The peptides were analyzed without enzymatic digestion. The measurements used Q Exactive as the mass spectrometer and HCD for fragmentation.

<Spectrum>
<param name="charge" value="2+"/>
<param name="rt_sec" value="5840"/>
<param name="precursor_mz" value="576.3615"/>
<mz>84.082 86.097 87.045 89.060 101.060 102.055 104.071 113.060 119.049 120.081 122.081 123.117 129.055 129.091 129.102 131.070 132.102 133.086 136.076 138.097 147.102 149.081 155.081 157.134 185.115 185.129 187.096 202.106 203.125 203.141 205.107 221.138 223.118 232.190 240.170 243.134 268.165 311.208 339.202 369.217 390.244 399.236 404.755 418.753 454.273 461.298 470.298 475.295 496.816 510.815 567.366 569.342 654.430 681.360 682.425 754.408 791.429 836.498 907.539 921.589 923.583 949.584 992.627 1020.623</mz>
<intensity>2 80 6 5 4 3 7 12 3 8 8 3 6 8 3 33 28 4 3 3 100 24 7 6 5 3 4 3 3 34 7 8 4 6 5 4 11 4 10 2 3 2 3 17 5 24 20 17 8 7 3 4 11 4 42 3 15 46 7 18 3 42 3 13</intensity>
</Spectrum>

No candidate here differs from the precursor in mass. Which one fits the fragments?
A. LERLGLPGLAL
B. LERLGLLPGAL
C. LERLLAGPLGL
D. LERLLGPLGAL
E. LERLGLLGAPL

Choice A, LERLGLPGLAL. Counting the matched b and y ions gives 14 for A, 11 for B, 5 for C, 11 for D and 9 for E.

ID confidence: 0.99
Peak assignments: 86.097: imm. L/I; 102.055: imm. E; 132.102: y1; 155.081: internal PG; 185.129: y2-H2O; 203.141: y2; 243.134: b2; 268.165: internal GLP; 339.202: internal PGLA; 390.244: b7^2+; 399.236: b3; 418.753: b8^2+; 470.298: y5; 475.295: b9^2+; 510.815: b10^2+; 569.342: b5; 654.430: a6; 682.425: b6; 836.498: b8; 921.589: a9; 949.584: b9; 992.627: a10; 1020.623: b10